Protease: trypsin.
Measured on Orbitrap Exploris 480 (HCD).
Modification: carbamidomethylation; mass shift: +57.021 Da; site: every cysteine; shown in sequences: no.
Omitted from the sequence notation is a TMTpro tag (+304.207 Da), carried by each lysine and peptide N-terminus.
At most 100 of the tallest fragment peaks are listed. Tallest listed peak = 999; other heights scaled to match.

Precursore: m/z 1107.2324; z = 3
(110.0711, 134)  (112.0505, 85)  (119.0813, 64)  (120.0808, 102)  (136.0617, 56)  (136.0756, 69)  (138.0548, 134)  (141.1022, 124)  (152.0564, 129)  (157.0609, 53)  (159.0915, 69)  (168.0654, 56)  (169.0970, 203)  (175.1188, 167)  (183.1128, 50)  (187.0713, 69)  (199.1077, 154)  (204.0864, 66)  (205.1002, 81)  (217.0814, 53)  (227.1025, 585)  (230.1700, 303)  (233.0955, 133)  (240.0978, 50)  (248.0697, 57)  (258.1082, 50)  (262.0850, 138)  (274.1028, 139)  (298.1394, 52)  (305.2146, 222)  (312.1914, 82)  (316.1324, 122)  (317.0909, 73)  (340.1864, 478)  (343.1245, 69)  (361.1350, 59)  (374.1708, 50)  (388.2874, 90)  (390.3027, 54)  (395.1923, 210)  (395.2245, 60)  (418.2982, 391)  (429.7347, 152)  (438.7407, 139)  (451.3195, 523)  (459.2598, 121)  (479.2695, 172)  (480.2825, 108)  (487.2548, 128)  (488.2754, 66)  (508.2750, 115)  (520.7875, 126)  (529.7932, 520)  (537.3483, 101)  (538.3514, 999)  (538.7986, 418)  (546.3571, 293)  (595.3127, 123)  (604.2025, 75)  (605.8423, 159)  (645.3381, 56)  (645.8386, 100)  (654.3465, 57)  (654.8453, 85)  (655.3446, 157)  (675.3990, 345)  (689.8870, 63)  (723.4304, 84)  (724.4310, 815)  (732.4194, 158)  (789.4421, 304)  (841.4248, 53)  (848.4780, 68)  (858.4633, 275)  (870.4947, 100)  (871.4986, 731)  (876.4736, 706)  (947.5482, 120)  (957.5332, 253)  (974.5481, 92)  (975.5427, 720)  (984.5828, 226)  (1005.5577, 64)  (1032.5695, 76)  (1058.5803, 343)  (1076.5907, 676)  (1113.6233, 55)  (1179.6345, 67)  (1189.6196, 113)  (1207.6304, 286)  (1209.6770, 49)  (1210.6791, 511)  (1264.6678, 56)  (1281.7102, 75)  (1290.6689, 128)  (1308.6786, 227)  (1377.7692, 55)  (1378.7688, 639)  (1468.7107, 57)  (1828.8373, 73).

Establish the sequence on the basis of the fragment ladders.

The precursor has m/z 1107.2324 and charge 3+, which gives a neutral mass of 3318.675 Da.

Reading the y ions from the C-terminus, with water plus a proton (19.018) as the start:
y1 451.3195: +432.3017 = K(+304.21)
y2 538.3514: +87.0319 = S
y3 724.4310: +186.0796 = W
y4 871.4986: +147.0676 = F
y5 984.5828: +113.0842 = L/I
y6 1113.6233: +129.0405 = E
y7 1210.6791: +97.0558 = P
y8 1281.7102: +71.0311 = A
y9 1378.7688: +97.0586 = P
Between the last y ion and the whole peptide (MH+): 1940.91 = a stretch that the mass alone does not identify

Here is the b series, read from the N-terminus and starting from a proton (1.007):
b1 418.2982: +417.2909 = L/I with the terminal +304.21
b2 546.3571: +128.0589 = Q
b3 675.3990: +129.0419 = E
b4 732.4194: +57.0204 = G
b5 789.4421: +57.0227 = G
b6 876.4736: +87.0315 = S
b7 975.5427: +99.0691 = V
b8 1076.5907: +101.0480 = T
b9 1207.6304: +131.0397 = M
b10 1308.6786: +101.0482 = T
b11 1468.7107: +160.0321 = C(+57.02)
b 1828.8373: +360.1266 = a stretch that the mass alone does not identify

The complement of y 1378.7688 lies 113.08 from b 1828.8373: L/I

Combined: LQEGGSVTMTC[360.1266 Da]LPAPELFWSK. These steps give only the mass of each gap. Read L as L or I.

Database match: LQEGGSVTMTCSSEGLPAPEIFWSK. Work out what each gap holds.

360.1266 Da is SSEG, whose residues add up to 360.128.
Its calculated mass is 3318.676 Da, and the precursor gives 3318.675.

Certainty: 0.99
Labelled peaks: 120.0808: imm. F, 141.1022: PA-CO internal, 159.0915: imm. W, 169.0970: PA internal, 187.0713: EG internal, 199.1077: PE-CO internal, 205.1002: TM-CO internal, 217.0814: SE internal, 227.1025: PE internal, 233.0955: TM internal, 240.0978: QE-H2O internal, 248.0697: CS internal, 258.1082: QE internal, 262.0850: TC internal, 274.1028: SEG internal, 298.1394: APE internal, 305.2146: cleaved tag, 340.1864: PEI internal, 361.1350: SSEG internal, 390.3027: a1, 395.1923: PAPE internal, 418.2982: b1, 451.3195: y1, 487.2548: PEIF internal, 508.2750: PAPEI internal, 538.3514: y2, 546.3571: b2, 605.8423: y7++, 655.3446: PAPEIF internal, 675.3990: b3, 689.8870: y9++, 724.4310: y3, 732.4194: b4, 789.4421: b5, 848.4780: a6, 858.4633: b6-H2O, 871.4986: y4, 876.4736: b6, 947.5482: a7, 957.5332: b7-H2O, 975.5427: b7, 984.5828: y5, 1058.5803: b8-H2O, 1076.5907: b8, 1113.6233: y6, 1179.6345: a9, 1189.6196: b9-H2O, 1207.6304: b9, 1210.6791: y7, 1281.7102: y8, 1290.6689: b10-H2O, 1308.6786: b10, 1378.7688: y9, 1468.7107: b11, 1828.8373: b15